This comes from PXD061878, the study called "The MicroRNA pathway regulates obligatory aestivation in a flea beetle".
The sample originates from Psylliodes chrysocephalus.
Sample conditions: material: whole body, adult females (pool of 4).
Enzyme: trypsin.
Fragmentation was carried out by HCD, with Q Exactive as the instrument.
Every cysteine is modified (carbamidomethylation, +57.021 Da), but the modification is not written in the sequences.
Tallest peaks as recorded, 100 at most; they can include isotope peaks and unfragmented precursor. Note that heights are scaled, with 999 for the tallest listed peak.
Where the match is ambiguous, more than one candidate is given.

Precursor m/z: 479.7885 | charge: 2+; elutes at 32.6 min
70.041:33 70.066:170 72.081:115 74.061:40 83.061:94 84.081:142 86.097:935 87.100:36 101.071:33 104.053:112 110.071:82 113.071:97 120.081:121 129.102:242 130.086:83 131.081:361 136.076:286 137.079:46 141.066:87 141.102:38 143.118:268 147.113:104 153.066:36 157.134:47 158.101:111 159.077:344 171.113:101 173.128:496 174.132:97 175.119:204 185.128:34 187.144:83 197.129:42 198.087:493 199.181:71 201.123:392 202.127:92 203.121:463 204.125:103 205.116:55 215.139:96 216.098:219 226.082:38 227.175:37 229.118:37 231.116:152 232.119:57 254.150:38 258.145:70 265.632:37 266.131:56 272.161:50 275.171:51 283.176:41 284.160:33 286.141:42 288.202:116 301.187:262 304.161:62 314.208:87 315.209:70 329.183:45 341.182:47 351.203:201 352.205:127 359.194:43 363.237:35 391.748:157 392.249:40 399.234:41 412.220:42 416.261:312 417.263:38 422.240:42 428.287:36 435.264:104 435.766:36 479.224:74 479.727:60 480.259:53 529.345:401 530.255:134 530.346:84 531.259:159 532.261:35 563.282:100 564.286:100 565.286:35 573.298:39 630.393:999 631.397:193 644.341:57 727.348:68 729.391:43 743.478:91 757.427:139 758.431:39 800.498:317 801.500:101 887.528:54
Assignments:
74.061,imm(T)
86.097,imm(L/I)
87.100,imm(L/I) M+1
101.071,imm(Q)
131.081,a2
141.066,b2-H2O
143.118,GL-CO internal
159.077,b2
171.113,GL internal
175.119,y1
187.144,LT-CO internal
197.129,LT-H2O internal
198.087,b3-H2O
215.139,LT internal
216.098,b3
254.150,GLT-H2O internal
258.145,SGL internal
272.161,GLT internal
288.202,y2
301.187,a4
329.183,b4
359.194,SGLT internal
363.237,y6-H2O^2+
391.748,y7-H2O^2+
392.249,y7-H2O^2+ M+1
399.234,y3-NH3
412.220,b5-H2O
416.261,y3
417.263,y3 M+1
435.264,y8-H2O^2+
435.766,y8-H2O^2+ M+1
529.345,y4
530.346,y4 M+1
630.393,y5
631.397,y5 M+1
743.478,y6
800.498,y7
801.500,y7 M+1
887.528,y8
Best match: ASGLTIQLR (0.99)
Mods: none; Formula: C41H75N13O13; Calculated monoisotopic mass: 957.5607 Da; Matched intensity: 53%; Source protein: Lipocalin/cytosolic fatty-acid binding domain-containing protein (PSYICH_LOCUS10249, A0A9P0CXM5); Protein positions: 25-33; Species: Psylliodes chrysocephalus